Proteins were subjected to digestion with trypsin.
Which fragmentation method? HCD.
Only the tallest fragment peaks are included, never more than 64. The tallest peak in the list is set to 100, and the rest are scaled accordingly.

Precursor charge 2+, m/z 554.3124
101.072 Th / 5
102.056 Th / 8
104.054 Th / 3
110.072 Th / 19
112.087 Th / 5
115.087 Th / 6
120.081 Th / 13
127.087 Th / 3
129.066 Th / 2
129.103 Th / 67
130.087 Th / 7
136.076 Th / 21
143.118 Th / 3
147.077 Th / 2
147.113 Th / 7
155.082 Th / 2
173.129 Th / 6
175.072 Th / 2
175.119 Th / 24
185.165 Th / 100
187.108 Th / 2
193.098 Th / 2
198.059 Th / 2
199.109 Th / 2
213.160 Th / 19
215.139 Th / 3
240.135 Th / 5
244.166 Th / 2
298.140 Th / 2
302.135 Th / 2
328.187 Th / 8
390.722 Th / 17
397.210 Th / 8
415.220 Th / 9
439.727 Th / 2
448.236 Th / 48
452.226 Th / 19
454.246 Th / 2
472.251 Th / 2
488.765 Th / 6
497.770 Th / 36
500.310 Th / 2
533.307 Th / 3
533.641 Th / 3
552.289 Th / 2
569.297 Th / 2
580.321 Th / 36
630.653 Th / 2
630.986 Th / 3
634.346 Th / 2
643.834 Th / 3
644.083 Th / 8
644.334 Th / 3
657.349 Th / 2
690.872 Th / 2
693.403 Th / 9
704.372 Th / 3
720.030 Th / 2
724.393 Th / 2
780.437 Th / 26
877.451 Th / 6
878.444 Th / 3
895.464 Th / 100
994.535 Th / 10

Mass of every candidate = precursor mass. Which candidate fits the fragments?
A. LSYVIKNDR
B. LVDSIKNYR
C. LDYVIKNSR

Answer B: LVDSIKNYR.

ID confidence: confident, 99%
Annotation:
175.119 y1
452.226 y3
580.321 y4
693.403 y5
780.437 y6
390.722 y6++
895.464 y7
448.236 y7++
994.535 y8
497.770 y8++
213.160 b2
328.187 b3
415.220 b4
877.451 y7-H2O
878.444 y7-NH3
439.727 y7-NH3++
488.765 y8-H2O++
397.210 b4-H2O
185.165 a2
302.135 int VDS
112.087 Imm-R-NH3
136.076 Imm-Y